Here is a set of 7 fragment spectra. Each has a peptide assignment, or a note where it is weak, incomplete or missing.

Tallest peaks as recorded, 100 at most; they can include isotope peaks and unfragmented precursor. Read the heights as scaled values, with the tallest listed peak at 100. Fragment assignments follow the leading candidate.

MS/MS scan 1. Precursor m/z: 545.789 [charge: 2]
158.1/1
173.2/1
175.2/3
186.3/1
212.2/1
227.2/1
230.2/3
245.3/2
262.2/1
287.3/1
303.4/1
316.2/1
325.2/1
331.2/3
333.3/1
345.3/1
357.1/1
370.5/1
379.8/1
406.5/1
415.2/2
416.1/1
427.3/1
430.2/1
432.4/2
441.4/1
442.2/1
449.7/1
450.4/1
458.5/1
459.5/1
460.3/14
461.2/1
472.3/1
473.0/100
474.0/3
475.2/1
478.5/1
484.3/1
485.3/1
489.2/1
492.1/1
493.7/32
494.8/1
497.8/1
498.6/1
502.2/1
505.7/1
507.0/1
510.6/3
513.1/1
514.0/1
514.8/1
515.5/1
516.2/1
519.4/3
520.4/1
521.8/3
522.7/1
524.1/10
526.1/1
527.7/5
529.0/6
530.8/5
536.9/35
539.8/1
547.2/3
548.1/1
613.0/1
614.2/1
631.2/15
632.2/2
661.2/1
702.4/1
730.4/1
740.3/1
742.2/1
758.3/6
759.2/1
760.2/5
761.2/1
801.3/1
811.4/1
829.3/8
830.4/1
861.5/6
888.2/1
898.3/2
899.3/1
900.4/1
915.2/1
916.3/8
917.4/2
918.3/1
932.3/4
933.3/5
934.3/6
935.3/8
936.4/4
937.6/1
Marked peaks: 331.2 = b1; 460.3 = b2; 461.2 = b2 iso1; 536.9 = prec-18^2; 631.2 = y6; 632.2 = y6 iso1; 758.3 = b5; 759.2 = b5 iso1; 760.2 = y7; 761.2 = y7 iso1; 829.3 = b6; 830.4 = b6 iso1; 898.3 = b7-18; 916.3 = b7; 917.4 = b7 iso1
Leading candidate: [+229.1629]-TESPNASR
How sure: 85%
Source protein: Bridge-like lipid transfer protein family member 1 (Bltp1, A2AAE1); Residues the ladder does not order: S3-N5

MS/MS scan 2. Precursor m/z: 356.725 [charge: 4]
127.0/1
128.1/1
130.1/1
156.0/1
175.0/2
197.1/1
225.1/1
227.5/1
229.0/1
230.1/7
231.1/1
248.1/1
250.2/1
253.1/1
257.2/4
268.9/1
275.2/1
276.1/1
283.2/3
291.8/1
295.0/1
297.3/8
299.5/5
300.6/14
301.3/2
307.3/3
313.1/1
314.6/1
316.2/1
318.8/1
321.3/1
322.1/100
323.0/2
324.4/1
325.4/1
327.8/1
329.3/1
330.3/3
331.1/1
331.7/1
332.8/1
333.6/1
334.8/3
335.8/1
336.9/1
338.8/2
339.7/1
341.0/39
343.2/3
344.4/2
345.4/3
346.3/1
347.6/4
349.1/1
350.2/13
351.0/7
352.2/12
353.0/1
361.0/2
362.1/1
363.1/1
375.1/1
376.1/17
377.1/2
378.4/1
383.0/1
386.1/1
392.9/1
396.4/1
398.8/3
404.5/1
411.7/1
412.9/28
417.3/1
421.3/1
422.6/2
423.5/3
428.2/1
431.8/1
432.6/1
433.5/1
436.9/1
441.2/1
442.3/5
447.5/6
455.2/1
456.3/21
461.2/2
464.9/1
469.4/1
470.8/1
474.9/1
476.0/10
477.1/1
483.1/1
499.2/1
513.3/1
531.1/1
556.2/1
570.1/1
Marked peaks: 300.6 = y3^2; 343.2 = b1; 350.2 = b7^3; 352.2 = prec-18^4; 376.1 = y1; 377.1 = y1 iso1; 412.9 = b5^2; 442.3 = b2; 456.3 = b6^2
Leading candidate: [+229.1629]-LVRPESHK[+229.1629]
How sure: 80%

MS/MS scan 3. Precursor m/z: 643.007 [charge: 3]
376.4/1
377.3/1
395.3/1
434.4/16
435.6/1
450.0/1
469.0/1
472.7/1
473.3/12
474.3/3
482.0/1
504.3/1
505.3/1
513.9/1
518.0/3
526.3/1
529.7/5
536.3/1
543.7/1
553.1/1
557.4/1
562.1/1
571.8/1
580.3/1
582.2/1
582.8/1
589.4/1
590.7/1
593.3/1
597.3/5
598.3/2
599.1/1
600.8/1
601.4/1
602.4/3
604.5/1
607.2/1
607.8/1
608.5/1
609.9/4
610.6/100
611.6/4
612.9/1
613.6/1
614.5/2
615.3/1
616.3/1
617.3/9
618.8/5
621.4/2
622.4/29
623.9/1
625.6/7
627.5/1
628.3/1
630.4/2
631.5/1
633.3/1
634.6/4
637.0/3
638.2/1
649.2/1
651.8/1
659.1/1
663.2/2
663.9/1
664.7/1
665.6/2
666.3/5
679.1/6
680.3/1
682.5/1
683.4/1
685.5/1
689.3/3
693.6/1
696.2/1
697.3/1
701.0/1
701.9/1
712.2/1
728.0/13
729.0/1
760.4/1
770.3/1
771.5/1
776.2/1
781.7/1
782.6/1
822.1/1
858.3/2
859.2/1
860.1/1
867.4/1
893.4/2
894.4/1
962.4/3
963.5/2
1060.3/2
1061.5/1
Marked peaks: 434.4 = y6^2; 473.3 = y2; 474.3 = y2 iso1; 518.0 = y7^2; 597.3 = b5; 598.3 = b5 iso1; 602.4 = y3; 610.6 = prec-98^3; 617.3 = y10^2; 618.8 = b12-18^2; 679.1 = b14-98^2; 728.0 = b14^2 or y13-18^2; 962.4 = b10-98; 963.5 = b10-98 iso1
Leading candidate: [+229.1629]-GPAAAPGAAS[+79.9663]PPAEPK[+229.1629]
How sure: 75%

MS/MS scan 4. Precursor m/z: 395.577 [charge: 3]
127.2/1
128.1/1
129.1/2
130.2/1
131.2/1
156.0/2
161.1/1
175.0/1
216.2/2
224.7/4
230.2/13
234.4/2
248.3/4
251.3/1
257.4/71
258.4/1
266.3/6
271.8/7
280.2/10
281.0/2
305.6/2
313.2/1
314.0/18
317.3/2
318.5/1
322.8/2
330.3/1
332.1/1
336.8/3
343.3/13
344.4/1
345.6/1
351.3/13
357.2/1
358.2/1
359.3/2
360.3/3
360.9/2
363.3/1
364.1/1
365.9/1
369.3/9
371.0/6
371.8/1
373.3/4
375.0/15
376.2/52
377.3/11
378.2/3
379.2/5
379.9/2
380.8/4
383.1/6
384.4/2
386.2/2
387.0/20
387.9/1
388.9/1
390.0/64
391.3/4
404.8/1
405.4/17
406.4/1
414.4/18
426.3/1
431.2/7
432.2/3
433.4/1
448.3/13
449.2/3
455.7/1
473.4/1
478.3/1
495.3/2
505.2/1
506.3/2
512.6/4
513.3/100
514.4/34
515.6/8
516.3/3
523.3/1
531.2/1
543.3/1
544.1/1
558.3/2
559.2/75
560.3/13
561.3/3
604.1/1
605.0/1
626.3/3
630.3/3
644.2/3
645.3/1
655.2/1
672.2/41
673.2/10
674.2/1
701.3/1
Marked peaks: nothing assigned
Leading candidate: none found

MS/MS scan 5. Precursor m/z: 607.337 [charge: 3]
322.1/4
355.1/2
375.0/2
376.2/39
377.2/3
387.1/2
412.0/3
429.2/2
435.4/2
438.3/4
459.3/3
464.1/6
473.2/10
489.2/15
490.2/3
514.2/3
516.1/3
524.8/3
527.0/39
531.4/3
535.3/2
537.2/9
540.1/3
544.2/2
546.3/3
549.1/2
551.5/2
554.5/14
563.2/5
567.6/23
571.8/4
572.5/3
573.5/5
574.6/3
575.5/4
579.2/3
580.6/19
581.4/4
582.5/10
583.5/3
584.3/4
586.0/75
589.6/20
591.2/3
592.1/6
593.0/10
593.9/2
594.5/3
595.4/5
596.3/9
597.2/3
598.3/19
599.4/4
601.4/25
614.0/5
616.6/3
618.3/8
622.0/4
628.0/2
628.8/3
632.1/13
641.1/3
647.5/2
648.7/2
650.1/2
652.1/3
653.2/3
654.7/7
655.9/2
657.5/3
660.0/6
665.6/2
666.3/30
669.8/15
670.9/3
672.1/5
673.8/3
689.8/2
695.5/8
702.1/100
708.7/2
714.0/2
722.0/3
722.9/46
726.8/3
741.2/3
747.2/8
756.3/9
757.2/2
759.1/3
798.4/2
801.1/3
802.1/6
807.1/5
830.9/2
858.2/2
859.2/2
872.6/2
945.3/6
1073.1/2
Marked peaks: 376.2 = y1; 377.2 = y1 iso1; 473.2 = b6^2; 489.2 = y2; 490.2 = y2 iso1; 537.2 = b7^2; 544.2 = b3; 593.0 = b8-18^2; 618.3 = y3; 666.3 = b9^2; 722.9 = b10^2
Leading candidate: [+229.1629]-SQVQSWQEELK[+229.1629]
How sure: 90%
Source protein: Nesprin-1 (Syne1, Q6ZWR6); Residues the ladder does not order: S1-V3, Q4-W6

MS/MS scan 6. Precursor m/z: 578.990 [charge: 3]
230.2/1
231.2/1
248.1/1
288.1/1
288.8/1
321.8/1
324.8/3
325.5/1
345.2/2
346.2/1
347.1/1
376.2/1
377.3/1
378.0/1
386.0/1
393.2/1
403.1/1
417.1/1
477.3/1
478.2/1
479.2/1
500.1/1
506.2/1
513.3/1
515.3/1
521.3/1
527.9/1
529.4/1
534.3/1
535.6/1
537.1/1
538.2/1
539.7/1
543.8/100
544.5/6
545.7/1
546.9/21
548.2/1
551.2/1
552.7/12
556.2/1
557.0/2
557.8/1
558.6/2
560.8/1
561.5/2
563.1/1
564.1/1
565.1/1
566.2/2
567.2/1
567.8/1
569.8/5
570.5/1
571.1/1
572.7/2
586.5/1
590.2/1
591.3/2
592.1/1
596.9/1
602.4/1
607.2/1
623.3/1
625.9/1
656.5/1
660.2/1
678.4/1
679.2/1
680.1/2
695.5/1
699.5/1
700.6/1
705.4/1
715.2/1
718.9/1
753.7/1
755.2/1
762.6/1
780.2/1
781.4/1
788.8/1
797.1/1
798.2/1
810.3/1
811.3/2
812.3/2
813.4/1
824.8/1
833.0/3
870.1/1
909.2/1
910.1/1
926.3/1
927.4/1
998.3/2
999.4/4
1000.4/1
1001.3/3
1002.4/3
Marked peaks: nothing assigned
Leading candidate: no confident match

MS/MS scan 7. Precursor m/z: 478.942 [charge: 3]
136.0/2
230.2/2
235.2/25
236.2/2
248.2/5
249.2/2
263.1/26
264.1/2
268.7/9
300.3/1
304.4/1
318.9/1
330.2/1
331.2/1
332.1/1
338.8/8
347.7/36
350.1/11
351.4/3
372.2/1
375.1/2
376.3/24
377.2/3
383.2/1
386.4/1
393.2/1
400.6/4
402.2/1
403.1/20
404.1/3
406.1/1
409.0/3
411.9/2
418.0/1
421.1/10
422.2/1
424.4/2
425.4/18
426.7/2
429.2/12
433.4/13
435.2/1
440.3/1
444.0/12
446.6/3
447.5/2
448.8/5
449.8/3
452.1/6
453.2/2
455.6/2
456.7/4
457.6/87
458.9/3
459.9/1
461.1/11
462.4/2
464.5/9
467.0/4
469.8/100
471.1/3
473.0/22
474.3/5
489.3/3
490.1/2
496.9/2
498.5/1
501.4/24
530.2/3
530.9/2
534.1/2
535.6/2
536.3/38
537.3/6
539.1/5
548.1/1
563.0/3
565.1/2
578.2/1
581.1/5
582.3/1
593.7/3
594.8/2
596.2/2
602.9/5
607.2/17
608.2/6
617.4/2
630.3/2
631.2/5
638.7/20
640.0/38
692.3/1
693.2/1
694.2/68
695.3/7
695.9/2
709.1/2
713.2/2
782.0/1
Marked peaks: nothing assigned
Leading candidate: no confident match

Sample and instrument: The sample was sourced from Mus musculus. The sample was digested using trypsin. Method used for fragmentation: CID. Fragment tolerance: 0.5 m/z.